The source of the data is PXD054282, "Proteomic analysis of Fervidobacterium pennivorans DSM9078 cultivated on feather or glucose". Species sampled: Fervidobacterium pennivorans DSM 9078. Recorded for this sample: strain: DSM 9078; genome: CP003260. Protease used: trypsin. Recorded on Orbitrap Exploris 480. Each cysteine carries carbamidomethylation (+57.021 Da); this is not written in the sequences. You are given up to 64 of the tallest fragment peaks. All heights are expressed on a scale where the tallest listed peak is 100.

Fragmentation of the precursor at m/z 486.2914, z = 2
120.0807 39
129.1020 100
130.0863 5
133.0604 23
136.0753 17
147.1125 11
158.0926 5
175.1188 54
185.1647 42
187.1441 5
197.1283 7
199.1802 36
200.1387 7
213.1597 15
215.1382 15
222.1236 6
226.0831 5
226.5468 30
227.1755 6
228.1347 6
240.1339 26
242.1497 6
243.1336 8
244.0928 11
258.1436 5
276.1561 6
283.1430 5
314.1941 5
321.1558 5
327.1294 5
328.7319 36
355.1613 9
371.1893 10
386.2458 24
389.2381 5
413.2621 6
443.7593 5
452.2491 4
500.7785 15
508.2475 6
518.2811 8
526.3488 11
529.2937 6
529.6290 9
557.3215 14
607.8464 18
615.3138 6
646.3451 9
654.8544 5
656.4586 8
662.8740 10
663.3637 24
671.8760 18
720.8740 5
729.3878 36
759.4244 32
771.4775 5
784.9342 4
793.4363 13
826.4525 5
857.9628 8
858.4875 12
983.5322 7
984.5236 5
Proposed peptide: IVLQEIEK
ID confidence: 99%
Alternative assignments: none in contention
PTMs: none
Molecular formula: C44H78N10O14
Calculated mass: 970.5699 Da
Mass error: -1.7 ppm
Explained intensity: 27%
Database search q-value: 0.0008
Measured neutral mass: 970.568 Da
Order not fixed by the main ion series: none
Ions assigned: 129.1020 = y1-H2O | 130.0863 = y1-NH3 | 147.1125 = y1 | 185.1647 = a2 | 213.1597 = b2 | 258.1436 = y2-H2O | 276.1561 = y2 | 389.2381 = y3 | 518.2811 = y4 | 646.3451 = y5 | 759.4244 = y6 | 858.4875 = y7